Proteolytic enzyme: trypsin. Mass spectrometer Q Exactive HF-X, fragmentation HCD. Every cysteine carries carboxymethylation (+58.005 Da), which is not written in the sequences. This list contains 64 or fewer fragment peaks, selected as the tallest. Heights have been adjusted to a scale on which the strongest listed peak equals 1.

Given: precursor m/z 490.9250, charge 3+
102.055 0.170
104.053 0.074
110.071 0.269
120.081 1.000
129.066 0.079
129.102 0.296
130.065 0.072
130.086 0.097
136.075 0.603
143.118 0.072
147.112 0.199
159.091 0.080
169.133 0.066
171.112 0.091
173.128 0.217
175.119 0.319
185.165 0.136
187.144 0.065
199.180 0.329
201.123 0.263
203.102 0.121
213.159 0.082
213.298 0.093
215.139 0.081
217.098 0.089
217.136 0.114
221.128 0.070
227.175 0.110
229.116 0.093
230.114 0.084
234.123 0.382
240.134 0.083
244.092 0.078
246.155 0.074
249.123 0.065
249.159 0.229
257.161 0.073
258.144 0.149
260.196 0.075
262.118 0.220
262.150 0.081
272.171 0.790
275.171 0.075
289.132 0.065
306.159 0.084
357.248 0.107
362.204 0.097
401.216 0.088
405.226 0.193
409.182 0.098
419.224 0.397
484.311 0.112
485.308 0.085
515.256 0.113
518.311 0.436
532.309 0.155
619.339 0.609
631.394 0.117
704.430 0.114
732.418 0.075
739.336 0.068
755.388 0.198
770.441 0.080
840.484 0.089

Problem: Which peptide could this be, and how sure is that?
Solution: NFFTQTLSLGSQK - very strong

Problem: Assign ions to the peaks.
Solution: 147.112 = y1, 275.171 = y2, 362.204 = y3, 419.224 = y4, 532.309 = y5, 619.339 = y6, 732.418 = y7, 262.118 = b2, 409.182 = b3, 739.336 = b6, 129.102 = y1-18, 130.086 = y1-17, 257.161 = y2-18, 258.144 = y2-17, 401.216 = y4-18, 234.123 = a2, 120.081 = immonium F

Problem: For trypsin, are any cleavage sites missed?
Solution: Missed cleavages: none.